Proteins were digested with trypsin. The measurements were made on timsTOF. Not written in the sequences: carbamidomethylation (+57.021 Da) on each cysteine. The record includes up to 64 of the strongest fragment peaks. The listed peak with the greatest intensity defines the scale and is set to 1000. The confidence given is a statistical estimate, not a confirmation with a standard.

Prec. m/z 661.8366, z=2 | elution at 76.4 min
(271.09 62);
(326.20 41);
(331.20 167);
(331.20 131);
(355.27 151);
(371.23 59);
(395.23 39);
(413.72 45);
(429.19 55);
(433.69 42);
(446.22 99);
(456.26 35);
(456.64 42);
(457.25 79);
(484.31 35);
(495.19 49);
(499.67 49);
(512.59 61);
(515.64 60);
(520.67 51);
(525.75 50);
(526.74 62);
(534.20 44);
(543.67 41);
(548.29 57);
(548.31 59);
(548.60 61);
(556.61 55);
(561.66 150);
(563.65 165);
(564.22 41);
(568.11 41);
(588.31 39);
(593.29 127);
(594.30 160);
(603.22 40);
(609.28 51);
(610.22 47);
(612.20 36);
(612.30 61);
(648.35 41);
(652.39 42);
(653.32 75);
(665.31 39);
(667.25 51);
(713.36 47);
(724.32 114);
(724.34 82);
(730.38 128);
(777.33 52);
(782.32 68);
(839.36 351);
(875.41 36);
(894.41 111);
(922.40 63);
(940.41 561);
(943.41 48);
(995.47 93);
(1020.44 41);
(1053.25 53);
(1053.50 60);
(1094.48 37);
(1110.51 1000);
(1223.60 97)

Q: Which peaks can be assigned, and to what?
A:
mz,ion
331.20,y3 +PSK
446.22,y4 +D
593.29,y5 +F
724.34,y6 +M
839.36,y7 +D
940.41,y8 +T
1053.50,y9 +I
1110.51,y10 +G
1223.60,y11 +L
612.30,y11(2+)
484.31,b5
730.38,b7 +DM
429.19,y4-17
922.40,y8-18
653.32,prec-17(2+)
495.19,int TDMF

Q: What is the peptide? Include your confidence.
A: VLGITDMFDPSK
P(correct): 0.99
Other possibilities: none close

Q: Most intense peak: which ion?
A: m/z 1110.51: y10, the last 10 residues (GITDMFDPSK), charge 1+.

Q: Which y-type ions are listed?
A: y3, y4, y5, y6, y7, y8, y9, y10 and y11.

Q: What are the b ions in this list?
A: b5 and b7.